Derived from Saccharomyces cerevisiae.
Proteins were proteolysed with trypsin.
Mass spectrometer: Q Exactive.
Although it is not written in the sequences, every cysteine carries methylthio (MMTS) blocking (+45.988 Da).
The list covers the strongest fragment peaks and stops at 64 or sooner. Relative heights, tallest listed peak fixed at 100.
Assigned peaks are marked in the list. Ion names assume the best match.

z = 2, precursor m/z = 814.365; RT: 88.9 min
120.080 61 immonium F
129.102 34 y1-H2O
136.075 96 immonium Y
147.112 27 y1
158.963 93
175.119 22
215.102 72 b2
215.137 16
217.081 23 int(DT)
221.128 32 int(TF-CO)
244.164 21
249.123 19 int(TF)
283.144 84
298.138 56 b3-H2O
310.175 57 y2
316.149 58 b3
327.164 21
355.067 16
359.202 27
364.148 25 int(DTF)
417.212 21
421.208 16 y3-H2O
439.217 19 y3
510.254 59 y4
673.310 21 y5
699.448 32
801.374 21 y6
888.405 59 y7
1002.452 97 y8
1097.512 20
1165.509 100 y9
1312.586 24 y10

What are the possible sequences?
#1 VDTFYNSQYAEYK, probability 99%

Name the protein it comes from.
Glycerophosphocholine phosphodiesterase GDE1 (GDE1, Q02979), residues 91 to 103.